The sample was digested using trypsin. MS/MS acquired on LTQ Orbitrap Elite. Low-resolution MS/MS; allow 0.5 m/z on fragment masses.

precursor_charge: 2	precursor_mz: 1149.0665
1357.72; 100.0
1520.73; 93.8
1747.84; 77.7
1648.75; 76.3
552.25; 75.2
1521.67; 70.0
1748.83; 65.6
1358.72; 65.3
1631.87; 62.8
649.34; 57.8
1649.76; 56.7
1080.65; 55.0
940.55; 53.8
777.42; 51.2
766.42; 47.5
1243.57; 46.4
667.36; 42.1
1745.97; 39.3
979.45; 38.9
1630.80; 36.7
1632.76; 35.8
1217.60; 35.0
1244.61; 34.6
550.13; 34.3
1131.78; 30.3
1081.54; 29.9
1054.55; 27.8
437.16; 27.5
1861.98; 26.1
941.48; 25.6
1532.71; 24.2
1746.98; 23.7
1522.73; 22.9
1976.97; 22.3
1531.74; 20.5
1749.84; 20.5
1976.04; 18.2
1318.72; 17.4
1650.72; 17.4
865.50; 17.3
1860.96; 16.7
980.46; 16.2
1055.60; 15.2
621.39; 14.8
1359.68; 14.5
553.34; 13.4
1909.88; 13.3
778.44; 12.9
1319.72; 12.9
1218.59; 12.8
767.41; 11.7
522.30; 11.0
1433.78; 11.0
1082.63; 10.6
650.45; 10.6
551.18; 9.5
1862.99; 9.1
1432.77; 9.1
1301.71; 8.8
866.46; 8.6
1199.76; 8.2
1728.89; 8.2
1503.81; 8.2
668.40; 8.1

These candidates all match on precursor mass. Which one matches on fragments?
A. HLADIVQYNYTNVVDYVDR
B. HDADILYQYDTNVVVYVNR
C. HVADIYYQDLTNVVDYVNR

Choose A, HLADIVQYNYTNVVDYVDR. b and y ions matched: 25 for A, 9 for B and 11 for C.

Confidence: 99%
Explained peaks: {"y11+": 1357.72, "y12+": 1520.73, "y14+": 1747.84, "y13+": 1648.75, "y4+": 552.25, "y12+ iso1": 1521.67, "y14+ iso1": 1748.83, "y11+ iso1": 1358.72, "b6+": 649.34, "y13+ iso1": 1649.76, "y9+ or y18++": 1080.65, "b8+": 940.55, "b7+": 777.42, "y6+": 766.42, "y10+": 1243.57, "y5+": 667.36, "b15+": 1745.97, "y8+": 979.45, "b14+": 1630.80, "b10+": 1217.60, "y10+ iso1": 1244.61, "b9+": 1054.55, "b4+": 437.16, "b8+ iso1": 941.48, "b13+ iso1": 1532.71, "b15+ iso1": 1746.98, "y16+ iso1": 1976.97, "b13+": 1531.74, "y16+": 1976.04, "b11+": 1318.72, "y7+": 865.50, "y15+": 1860.96, "y8+ iso1": 980.46, "b9+ iso1": 1055.60, "a6+": 621.39, "y4+ iso1": 553.34, "b7+ iso1": 778.44, "b11+ iso1": 1319.72, "b10+ iso1": 1218.59, "y6+ iso1": 767.41, "a5+": 522.30, "b6+ iso1": 650.45, "b12+": 1432.77, "b11-NH3+": 1301.71, "y7+ iso1": 866.46, "b15-NH3+": 1728.89, "y5+ iso1": 668.40}